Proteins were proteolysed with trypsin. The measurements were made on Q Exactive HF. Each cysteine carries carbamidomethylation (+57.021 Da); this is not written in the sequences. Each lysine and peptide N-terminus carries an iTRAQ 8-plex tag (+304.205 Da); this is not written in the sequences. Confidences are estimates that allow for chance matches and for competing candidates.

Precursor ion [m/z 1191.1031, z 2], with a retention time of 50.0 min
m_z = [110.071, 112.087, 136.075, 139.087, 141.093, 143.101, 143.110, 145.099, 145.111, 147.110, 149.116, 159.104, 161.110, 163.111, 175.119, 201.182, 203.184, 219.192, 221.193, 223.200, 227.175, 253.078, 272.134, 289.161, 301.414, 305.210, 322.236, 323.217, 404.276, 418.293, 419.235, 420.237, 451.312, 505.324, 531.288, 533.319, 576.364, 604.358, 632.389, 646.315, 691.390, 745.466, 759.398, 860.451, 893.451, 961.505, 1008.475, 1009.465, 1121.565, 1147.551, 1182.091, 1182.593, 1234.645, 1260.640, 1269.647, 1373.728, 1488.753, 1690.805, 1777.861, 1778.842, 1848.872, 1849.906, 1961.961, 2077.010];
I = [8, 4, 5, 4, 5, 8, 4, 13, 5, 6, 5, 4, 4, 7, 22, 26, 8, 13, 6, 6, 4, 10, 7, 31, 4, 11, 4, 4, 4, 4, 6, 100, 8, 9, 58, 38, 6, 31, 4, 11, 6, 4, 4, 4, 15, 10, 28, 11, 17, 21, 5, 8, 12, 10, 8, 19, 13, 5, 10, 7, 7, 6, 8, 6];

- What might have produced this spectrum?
  DLASSDDLIGETTIDLENR (prob. 0.99)

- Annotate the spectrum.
  imm(R-NH3) = 112.087; y(1) = 175.119; internal-LI = 227.175; y(2)-NH3 = 272.134; y(2) = 289.161; intact tag = 305.210; b(1) = 420.237; a(2) = 505.324; y(4) = 531.288; b(2) = 533.319; a(3) = 576.364; b(3) = 604.358; y(5) = 646.315; b(4) = 691.390; y(6) = 759.398; y(7) = 860.451; b(6) = 893.451; y(8) = 961.505; b(7) = 1008.475; b(8) = 1121.565; y(10) = 1147.551; p-H2O(2+) = 1182.091; p-NH3(2+) = 1182.593; b(9) = 1234.645; y(11) = 1260.640; y(12) = 1373.728; y(13) = 1488.753; y(15) = 1690.805; y(16) = 1777.861; y(17) = 1848.872; y(18) = 1961.961